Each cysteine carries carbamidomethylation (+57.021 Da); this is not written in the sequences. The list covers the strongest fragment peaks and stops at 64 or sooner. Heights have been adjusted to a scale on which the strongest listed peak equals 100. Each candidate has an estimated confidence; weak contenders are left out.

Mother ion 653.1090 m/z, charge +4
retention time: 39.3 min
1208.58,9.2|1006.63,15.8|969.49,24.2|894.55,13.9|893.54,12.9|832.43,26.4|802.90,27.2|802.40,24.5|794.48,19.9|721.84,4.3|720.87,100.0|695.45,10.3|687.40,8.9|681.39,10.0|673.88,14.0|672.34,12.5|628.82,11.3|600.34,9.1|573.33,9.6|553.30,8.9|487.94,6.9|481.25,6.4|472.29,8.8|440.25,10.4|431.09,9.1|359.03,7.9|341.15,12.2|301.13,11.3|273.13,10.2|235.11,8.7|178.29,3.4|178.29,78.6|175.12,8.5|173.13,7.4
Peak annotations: y1 +R 175.12; y4 +PVT 472.29; y5 +T 573.33; y7 +CV 832.43; y8 +H 969.49; y11^2+ +SSL 628.82; y12^2+ +S 672.34; y13^2+ +P 720.87; y14^2+ +Y 802.40; b7 681.39; b8 +L 794.48; b9 +V 893.54; b10 +L 1006.63; int. PAGD 341.15; int. PAGDLV 553.30; y14^2+ iso1 802.90; b9 iso1 894.55
Peptide: VKLPAGDLVLYPSSSLHCVTPVTR (high)
PTMs: only the fixed ones; Molecular formula: C117H193N31O34S; Precursor mass error: +0.8 ppm; Matched intensity: 62%; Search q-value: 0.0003; Observed mass: 2608.407 Da; Residues whose order the peaks leave open: V1-D7, S14-L16, C18-V19, P21-T23

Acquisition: Sample organism: Escherichia coli. Anti-FLAG pulldown with TEV elution; sulfo-SDA crosslinking (50-1000 µM) with UV stimulation at 365 nm; LysC/trypsin digestion; Superdex peptide SEC fractionation; nanoLC on 50 cm EASY-Spray C18; Orbitrap Fusion Lumos DDA with HCD; xiSEARCH. Sample conditions: run type: fraction series; strain: K12; material: affinity pull-down eluate from cell lysate; genotype: SPA-tagged yacL; treatment: anti-FLAG pull-down, bait YacL; extract: sulfo-SDA crosslinked tryptic peptides, peptide size exclusion fraction; fraction: SEC fraction 07. Protein digestion was performed with trypsin. Instrument used: Orbitrap Fusion Lumos.